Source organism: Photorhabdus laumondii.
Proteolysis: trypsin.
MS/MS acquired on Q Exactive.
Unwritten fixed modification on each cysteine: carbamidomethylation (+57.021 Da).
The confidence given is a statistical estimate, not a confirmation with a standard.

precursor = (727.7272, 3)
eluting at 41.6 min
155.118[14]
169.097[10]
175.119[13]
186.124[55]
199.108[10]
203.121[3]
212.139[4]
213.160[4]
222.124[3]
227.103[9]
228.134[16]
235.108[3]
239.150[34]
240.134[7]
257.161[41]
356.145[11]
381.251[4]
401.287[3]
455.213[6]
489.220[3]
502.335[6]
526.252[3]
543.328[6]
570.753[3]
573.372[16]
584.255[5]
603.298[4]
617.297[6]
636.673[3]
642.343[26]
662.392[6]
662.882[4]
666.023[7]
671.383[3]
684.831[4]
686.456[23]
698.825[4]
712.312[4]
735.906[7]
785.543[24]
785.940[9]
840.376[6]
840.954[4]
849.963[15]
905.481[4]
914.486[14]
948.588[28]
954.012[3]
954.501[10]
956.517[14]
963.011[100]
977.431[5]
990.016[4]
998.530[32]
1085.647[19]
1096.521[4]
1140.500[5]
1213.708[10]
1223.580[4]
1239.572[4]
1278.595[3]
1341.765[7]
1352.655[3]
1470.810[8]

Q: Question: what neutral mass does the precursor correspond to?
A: Computed: 2180.160 Da. Method: (m/z − 1.00728) × 3.

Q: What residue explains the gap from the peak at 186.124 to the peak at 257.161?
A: gap=71.037; residue=alanine (A); residue mass=71.037

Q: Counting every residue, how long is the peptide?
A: Number of residues: 19.

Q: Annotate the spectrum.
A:
169.097 → b2-NH3
175.119 → y1
186.124 → b2
199.108 → internal-PE-CO
213.160 → internal-VI
227.103 → internal-PE
239.150 → b3-H2O
240.134 → b3-NH3
257.161 → b3
356.145 → internal-PEE
401.287 → y3
455.213 → internal-PEEV
502.335 → y4
543.328 → y9^2
573.372 → y5
584.255 → internal-PEEVE
617.297 → b11^2
642.343 → y16^3
666.023 → y17^3
671.383 → y11^2
686.456 → y6
698.825 → b12^2
712.312 → internal-PEEVEQ
735.906 → y12^2
840.954 → y14-H2O^2
849.963 → y14^2
905.481 → y15-H2O^2
914.486 → y15^2
948.588 → y8
954.012 → y16-H2O^2
954.501 → y16-NH3^2
963.011 → y16^2
990.016 → y17-NH3^2
998.530 → y17^2
1085.647 → y9
1096.521 → b10
1213.708 → y10
1341.765 → y11
1470.810 → y12

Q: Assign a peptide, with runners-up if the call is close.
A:
#1 GKAPEEVEQQHYVIATLIR, probability 0.99